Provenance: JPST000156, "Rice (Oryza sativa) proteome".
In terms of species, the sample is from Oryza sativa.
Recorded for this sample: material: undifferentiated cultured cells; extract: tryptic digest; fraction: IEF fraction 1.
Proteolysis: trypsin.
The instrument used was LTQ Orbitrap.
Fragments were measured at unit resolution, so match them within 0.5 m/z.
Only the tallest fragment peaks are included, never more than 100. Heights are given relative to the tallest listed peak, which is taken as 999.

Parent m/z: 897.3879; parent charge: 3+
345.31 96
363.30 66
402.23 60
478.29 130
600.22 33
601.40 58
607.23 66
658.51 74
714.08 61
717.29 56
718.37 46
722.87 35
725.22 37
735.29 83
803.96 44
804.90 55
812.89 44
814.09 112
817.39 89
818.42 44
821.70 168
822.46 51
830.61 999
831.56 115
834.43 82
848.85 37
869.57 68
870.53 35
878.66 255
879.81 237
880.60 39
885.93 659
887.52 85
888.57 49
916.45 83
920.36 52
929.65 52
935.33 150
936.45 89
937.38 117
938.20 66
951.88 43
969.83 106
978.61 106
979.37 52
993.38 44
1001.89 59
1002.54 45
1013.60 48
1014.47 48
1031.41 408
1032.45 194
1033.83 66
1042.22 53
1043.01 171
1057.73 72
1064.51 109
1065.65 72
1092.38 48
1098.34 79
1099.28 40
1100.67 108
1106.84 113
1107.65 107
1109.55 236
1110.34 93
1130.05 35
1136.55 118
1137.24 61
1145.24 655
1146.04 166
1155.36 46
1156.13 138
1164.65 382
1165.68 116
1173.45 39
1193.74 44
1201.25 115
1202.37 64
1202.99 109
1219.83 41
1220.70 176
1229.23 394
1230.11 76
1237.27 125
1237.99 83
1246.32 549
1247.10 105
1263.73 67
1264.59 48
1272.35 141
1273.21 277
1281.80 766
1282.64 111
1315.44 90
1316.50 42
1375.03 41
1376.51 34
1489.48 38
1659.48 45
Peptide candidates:
1. KASDASQEVDSQENHETVQEDESK (confident, 99%)
Chemical formula: C106H168N32O50
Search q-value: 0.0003
Protein match: Glucosidase 2 subunit beta (Os01g0276800, Q5NBP9)
Protein positions: 220-243
Species: Oryza sativa
Observed mass: 2689.142 Da
What each peak is: y14++ (830.61), y23++ (1281.80), y20++ (1145.24), y22++ or b12 (1246.32), b10 (1031.41), b22++ (1229.23), b21++ (1164.65), b16++ or y15-H2O++ (878.66), y19++ (1109.55), b10 iso1 (1032.45), y8 (935.33), b23++ or y23-H2O++ (1272.35), y4 (478.29), y16++ (937.38), y10 (1201.25), b20++ (1106.84), b15++ (814.09), y21++ (1202.99), y9 (1064.51), b18-NH3++ or b18-H2O++ (969.83), b18++ (978.61), y11 (1315.44), b8 (817.39), y8 iso1 (936.45), b9 (916.45), y6 (735.29), y7 (834.43), y9 iso1 (1065.65), y3 (363.30), y5 (607.23), b4 (402.23), y17++ (1001.89), y10++ (601.40), y6-H2O (717.29), b10-NH3 (1014.47), b8 iso1 (818.42), y11 iso1 (1316.50), b14 (1489.48), y12++ (722.87)